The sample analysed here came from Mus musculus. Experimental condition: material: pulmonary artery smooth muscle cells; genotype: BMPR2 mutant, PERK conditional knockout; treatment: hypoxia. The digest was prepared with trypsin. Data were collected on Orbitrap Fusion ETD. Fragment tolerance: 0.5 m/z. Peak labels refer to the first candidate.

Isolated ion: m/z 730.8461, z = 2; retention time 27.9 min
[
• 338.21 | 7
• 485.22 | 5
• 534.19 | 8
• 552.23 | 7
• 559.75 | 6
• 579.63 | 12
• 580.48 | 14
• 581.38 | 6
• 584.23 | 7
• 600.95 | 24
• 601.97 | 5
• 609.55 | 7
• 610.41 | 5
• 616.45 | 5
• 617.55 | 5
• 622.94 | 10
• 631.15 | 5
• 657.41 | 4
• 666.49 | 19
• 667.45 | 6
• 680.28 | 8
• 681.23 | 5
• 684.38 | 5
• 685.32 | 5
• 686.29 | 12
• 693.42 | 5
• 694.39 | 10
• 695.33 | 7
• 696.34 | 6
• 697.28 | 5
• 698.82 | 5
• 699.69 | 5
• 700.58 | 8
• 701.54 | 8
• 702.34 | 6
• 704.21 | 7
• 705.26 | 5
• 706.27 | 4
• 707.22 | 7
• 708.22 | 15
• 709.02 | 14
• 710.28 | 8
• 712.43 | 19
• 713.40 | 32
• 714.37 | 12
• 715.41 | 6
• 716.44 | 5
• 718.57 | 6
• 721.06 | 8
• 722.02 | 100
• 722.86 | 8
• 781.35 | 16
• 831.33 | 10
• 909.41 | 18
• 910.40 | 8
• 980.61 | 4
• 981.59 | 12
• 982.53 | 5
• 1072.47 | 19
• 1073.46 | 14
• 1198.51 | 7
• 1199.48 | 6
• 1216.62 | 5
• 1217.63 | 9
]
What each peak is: y2 +YR = 338.21, y5 +LNE = 694.39, y6 +S = 781.35, y7 +Q = 909.41, y8 +Y = 1072.47, y9^2 +K = 600.95, y10^2 +M = 666.49, b4 = 552.23, b5 +Q = 680.28, b4-H2O = 534.19, parent-H2O^2 = 722.02, y7 M+1 = 910.40, y8 M+1 = 1073.46
First choice: EMKYQSLNEYR
Confidence: 99%
Formula: C63H97N17O21S
Calculated mass: 1459.6766 Da
Precursor mass error: +0.7 ppm
Intensity explained: 39%
Bond coverage: 7 of 10
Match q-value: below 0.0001
From protein: Prostaglandin G/H synthase 2 (Ptgs2, Q05769)
Neutral mass: 1459.678 Da